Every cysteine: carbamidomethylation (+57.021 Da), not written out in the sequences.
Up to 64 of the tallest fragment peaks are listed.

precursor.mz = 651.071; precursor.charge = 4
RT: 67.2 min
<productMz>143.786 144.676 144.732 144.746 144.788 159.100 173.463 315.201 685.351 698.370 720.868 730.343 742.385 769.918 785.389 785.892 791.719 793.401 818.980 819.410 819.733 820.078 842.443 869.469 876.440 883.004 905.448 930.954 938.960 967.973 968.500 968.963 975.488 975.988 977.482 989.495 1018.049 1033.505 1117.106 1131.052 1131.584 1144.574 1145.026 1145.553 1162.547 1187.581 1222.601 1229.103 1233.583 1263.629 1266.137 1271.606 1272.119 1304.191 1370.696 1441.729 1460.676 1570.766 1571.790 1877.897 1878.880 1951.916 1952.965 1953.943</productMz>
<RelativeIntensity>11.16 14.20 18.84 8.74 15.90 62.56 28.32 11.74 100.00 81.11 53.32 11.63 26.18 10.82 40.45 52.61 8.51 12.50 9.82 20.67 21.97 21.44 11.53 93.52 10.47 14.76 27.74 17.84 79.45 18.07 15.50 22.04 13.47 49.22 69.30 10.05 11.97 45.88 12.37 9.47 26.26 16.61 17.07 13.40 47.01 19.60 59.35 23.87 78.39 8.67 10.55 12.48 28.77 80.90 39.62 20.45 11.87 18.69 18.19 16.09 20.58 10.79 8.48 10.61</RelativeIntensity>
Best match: EVPGADRYQEAEPGIPGSTTSQRR 0.90
Species: Mus musculus
Measured neutral mass: 2600.255 Da
Fragment matches:
159.10 → z1
315.20 → z2
685.35 → z13^2
720.87 → z14^2
730.34 → c13^2
742.39 → c7
785.39 → z15^2
785.89 → z15^2 isotope
876.44 → z8
905.45 → c8
930.95 → z17^2
1033.51 → c9
1162.55 → c10
1222.60 → c23^2
1233.58 → c11
1370.70 → z13+H
1441.73 → z14+H

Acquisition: This one is from Mus musculus. Sample details: run type: fraction series; strain: C57BL/6; material: hippocampus; extract: synaptosome fraction; treatment: DSSO cross-linking; fraction: SCX fraction 17. Protease for the digest: trypsin. Fragmentation: ETD; instrument: LTQ Orbitrap Elite.